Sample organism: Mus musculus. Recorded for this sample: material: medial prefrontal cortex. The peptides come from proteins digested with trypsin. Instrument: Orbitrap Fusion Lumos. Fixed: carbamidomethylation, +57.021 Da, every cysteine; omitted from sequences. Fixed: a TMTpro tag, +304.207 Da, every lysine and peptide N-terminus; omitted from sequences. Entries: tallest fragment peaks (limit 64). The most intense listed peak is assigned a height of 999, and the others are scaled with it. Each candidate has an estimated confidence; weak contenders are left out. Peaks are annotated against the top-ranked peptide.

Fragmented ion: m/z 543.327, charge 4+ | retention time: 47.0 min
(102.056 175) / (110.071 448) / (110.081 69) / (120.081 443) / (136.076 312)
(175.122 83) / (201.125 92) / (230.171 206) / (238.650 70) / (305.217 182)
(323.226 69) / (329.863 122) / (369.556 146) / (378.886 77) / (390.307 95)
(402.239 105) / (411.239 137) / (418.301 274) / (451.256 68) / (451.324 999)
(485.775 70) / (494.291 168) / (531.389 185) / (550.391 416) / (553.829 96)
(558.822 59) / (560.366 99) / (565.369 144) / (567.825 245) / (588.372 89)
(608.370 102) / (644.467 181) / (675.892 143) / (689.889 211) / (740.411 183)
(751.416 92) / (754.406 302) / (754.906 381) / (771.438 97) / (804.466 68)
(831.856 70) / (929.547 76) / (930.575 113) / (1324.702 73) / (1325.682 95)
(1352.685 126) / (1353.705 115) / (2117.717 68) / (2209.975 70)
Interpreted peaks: 451.324 -> y1, 550.391 -> y2, 418.301 -> b1, 565.369 -> b2, 494.291 -> b5^2, 329.863 -> b5^3, 567.825 -> b6^2, 378.886 -> b6^3, 411.239 -> b7^3, 689.889 -> b8^2, 754.406 -> b9^2, 485.775 -> b5-NH3^2, 558.822 -> b6-H2O^2, 390.307 -> a1, 102.056 -> Imm-E, 110.071 -> Imm-H, 120.081 -> Imm-F, 305.217 -> tag ion, 754.906 -> b9^2 isotope
Peptide call: IFHERFPFELVK
Estimated probability: 50%
Close rivals: IFHERFPFEIVK (prob. 50%)